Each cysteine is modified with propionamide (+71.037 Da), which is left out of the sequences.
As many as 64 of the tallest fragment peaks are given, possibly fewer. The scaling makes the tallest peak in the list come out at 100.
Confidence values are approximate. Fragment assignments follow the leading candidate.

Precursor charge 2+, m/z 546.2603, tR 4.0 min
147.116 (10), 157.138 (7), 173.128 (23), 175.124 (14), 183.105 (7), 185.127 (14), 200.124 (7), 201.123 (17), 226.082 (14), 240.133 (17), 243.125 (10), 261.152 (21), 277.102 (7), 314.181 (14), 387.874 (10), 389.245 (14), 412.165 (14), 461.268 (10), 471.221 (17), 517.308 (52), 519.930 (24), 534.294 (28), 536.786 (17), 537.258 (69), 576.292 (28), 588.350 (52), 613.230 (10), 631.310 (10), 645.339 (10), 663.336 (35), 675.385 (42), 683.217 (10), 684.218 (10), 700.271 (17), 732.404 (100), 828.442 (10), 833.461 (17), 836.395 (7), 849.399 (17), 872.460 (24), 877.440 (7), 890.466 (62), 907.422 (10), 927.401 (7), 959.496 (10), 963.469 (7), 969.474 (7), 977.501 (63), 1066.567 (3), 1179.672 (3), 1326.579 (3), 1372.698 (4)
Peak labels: {"y2 +NK": 261.152, "y4 +SI": 461.268, "y5 +D": 576.292, "y6 +S": 663.336, "y7 +W": 849.399, "b2-NH3": 226.082, "b3-NH3": 412.165, "b5-H2O": 613.230, "b6-H2O": 700.271, "b8-H2O": 927.401, "precursor-H2O^2": 537.258}
Best match: QNWSDSINK
Conf.: 0.99
Modifications: none
Elemental formula: C46H70N14O17
Bond coverage: 5 of 8
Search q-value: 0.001
Protein match: C-type lectin domain-containing protein (LOC127366840, A0A8C4DX03)
Protein's organism: Dicentrarchus labrax
Order not shown by the fragments: Q1-N2, S6-I7, N8-K9

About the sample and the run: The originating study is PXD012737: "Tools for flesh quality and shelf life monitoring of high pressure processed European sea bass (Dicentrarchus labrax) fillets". This one is from Dicentrarchus labrax. Sample conditions: run type: pooled QC. The digesting enzyme was trypsin. The instrument used was TripleTOF 5600.